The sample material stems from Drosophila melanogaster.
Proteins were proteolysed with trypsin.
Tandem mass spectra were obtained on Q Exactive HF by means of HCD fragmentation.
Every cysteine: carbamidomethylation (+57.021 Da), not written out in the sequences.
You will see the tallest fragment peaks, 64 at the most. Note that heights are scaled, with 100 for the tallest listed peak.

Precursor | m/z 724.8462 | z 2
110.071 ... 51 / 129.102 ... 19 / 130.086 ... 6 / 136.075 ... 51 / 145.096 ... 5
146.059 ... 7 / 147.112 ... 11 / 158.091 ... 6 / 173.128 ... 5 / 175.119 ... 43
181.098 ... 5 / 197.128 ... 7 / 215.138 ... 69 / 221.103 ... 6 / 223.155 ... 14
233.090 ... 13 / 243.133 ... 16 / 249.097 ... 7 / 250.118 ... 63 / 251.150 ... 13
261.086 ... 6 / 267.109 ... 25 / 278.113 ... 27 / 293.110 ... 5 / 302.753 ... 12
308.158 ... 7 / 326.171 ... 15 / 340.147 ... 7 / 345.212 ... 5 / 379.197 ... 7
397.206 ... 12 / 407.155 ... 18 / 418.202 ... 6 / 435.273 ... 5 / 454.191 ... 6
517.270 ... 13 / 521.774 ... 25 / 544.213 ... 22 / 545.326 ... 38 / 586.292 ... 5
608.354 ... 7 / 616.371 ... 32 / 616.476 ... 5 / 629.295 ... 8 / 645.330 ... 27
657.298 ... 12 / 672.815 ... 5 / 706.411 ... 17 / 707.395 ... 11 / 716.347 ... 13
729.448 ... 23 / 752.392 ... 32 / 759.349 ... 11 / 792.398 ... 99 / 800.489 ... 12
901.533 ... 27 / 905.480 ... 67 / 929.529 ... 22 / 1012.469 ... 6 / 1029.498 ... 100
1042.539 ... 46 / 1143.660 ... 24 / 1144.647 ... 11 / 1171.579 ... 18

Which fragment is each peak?
y1+ = 175.119, y3+ = 418.202, y4+ = 517.270, y5+ = 645.330, y6+ = 792.398, y7+ = 905.480, y8+ = 1042.539, y8++ = 521.774, y9+ = 1171.579, y9++ = 586.292, b2+ = 278.113, b3+ = 407.155, b4+ = 544.213, b5+ = 657.298, y1-NH3+ = 158.091, b2-NH3+ = 261.086, a2+ = 250.118, internal HL-CO = 223.155, internal EH-H2O = 249.097, internal HL = 251.150, internal EH = 267.109, internal YE = 293.110, immonium H = 110.071, immonium Y = 136.075

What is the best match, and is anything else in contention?
  NYEHLFQVNER: 90%

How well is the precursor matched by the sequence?
The calculated m/z equals 724.8495; accordingly, the error equals -4.5 ppm.

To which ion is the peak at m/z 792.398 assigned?
That peak, m/z 792.398, is y6+: the last 6 residues (FQVNER), charge 1+.

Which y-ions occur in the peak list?
y1, y3, y4, y5, y6, y7, y8 and y9.

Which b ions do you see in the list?
b2, b3, b4 and b5.